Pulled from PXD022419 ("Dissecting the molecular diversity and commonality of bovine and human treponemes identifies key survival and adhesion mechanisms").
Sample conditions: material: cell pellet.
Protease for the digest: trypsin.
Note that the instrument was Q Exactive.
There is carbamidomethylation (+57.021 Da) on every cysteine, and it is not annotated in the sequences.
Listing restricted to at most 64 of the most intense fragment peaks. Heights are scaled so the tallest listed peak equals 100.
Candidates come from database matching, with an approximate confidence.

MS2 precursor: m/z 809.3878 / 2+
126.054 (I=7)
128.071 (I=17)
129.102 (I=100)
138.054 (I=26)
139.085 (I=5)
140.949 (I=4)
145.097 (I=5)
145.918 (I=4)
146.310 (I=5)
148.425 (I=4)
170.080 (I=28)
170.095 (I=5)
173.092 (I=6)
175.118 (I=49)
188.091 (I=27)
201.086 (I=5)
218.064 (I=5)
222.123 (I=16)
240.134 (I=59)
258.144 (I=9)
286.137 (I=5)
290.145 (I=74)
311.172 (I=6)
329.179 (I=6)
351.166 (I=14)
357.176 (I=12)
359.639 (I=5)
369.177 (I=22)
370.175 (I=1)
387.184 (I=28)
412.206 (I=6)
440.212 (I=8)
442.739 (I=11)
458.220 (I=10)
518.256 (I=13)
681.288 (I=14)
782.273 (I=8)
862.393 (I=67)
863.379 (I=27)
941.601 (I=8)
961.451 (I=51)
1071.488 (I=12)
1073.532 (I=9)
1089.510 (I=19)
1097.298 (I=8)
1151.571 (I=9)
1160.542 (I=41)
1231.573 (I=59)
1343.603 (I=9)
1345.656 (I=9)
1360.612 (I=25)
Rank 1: EKEAAQVSQELDDR [99%]
Precursor error: -1.9 ppm | Explained intensity: 59% | Cleavages seen: 9 of 13 | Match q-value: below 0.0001 | Neutral mass: 1616.761 Da | Residues whose order the peaks leave open: E1-K2, S8-E10, L11-D12
Peak annotations:
* 175.118 = y1
* 290.145 = y2
* 518.256 = y4
* 862.393 = y7
* 961.451 = y8
* 1089.510 = y9
* 1160.542 = y10
* 1231.573 = y11
* 1360.612 = y12
* 258.144 = b2
* 387.184 = b3
* 458.220 = b4
* 1071.488 = y9-H2O
* 1343.603 = y12-NH3
* 240.134 = b2-H2O
* 369.177 = b3-H2O
* 440.212 = b4-H2O
* 370.175 = b7-NH3²⁺
* 173.092 = int EA-CO
* 201.086 = int EA
* 311.172 = int KEA-H2O
* 329.179 = int KEA